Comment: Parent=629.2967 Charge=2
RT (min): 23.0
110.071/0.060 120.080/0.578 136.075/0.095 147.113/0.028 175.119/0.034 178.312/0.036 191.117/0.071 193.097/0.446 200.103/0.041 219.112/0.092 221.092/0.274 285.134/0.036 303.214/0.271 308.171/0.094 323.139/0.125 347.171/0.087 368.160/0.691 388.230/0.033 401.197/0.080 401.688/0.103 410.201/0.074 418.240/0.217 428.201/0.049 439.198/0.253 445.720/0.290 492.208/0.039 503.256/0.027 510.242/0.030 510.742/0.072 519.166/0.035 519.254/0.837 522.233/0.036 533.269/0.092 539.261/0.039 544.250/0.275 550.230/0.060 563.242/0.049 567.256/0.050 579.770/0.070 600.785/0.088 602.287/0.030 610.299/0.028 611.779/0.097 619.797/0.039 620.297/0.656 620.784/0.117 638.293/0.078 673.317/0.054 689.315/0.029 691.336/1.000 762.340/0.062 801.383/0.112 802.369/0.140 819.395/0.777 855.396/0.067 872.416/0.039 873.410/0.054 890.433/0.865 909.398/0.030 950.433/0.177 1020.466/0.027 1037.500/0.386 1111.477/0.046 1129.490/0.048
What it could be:
- GYFAQASDDRK (very strong, 99%)
Molecular formula: C54H80N16O19; Theoretical neutral mass: 1256.5786 Da; Mass error: +0.2 ppm; Explained intensity: 85%; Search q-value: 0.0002; Measured neutral mass: 1256.579 Da
Annotated peaks: 120.080 is imm F, 136.075 is imm Y, 147.113 is y1, 191.117 is internal-FA-28, 193.097 is a2, 200.103 is internal-AQ, 219.112 is internal-FA, 221.092 is b2, 303.214 is y2, 347.171 is internal-FAQ, 368.160 is b3, 401.197 is y7-18^2, 401.688 is y7-17^2, 410.201 is y7^2, 418.240 is y3, 439.198 is b4, 445.720 is y8^2, 510.742 is y9-17^2, 519.254 is y9^2, 533.269 is y4, 539.261 is a5, 550.230 is b5-17, 567.256 is b5, 600.785 is y10^2, 602.287 is y5-18, 610.299 is a6, 620.297 is y5, 620.784 is parent-17^2, 638.293 is b6, 691.336 is y6, 801.383 is y7-18, 802.369 is y7-17, 819.395 is y7, 872.416 is y8-18, 873.410 is y8-17, 890.433 is y8, 1020.466 is y9-17, 1037.500 is y9, 1111.477 is b10

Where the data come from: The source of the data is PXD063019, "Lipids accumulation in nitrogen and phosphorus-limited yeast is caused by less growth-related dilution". The study's record names Yarrowia lipolytica and Rhodotorula toruloides. Sample conditions: strain: IFO0880; material: cells; method: label-free data-dependent acquisition, Orbitrap Fusion Lumos. The sample was digested using trypsin. The fragmentation method was HCD.